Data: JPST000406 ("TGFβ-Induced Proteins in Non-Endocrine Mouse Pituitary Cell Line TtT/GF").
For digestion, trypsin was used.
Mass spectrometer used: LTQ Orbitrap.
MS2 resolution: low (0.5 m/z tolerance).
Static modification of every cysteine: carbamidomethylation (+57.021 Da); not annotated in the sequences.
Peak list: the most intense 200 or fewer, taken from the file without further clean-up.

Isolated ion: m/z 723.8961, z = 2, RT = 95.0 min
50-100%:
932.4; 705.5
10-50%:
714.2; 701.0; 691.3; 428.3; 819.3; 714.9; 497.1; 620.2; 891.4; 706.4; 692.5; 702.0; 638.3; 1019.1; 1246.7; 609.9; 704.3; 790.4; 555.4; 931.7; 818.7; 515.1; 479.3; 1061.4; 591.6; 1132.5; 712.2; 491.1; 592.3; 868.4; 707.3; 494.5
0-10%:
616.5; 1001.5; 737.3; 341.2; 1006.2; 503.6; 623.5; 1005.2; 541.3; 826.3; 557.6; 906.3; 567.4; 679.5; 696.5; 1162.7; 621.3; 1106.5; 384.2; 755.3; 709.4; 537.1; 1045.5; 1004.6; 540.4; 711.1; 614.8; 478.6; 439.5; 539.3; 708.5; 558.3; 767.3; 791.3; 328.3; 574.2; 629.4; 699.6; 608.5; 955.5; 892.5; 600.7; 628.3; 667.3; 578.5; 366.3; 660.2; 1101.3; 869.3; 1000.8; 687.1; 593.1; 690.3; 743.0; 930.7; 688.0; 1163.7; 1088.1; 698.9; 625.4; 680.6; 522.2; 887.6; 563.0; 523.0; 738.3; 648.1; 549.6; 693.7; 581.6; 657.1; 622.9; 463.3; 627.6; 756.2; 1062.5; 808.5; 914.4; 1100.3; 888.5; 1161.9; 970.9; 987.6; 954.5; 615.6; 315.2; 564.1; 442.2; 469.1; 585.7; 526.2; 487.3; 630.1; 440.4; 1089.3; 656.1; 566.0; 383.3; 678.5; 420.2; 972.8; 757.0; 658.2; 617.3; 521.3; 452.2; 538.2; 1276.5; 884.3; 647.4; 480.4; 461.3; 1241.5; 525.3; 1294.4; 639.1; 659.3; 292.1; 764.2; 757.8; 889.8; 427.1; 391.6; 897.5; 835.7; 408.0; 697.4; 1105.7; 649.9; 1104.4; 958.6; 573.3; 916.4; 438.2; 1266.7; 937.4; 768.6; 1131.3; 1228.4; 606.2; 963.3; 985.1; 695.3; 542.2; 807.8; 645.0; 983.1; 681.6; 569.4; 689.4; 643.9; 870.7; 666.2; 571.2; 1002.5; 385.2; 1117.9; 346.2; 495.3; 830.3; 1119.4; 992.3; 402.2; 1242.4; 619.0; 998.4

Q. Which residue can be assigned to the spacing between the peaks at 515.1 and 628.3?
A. The two peaks differ by 113.2; this matches leucine or isoleucine (L/I), residue mass 113.1.

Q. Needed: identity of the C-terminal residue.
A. It is lysine (K).

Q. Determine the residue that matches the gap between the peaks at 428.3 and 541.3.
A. The peaks are 113.0 apart, matching leucine or isoleucine (L/I) with residue mass 113.1.

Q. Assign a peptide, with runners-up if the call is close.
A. SINSILDYISTSK[+6.0201]
Chance of being right: 0.99

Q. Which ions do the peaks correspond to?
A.
m/z 341.2: y3
m/z 428.3: y4
m/z 541.3: y5
m/z 704.3: y6
m/z 819.3: y7
m/z 932.4: y8
m/z 1045.5: y9
m/z 1132.5: y10
m/z 1246.7: y11
m/z 515.1: b5
m/z 628.3: b6
m/z 906.3: b8
m/z 1106.5: b10
m/z 497.1: b5-H2O
m/z 1001.5: b9-H2O
m/z 714.9: prec-H2O 2+
m/z 542.2: y5 M+1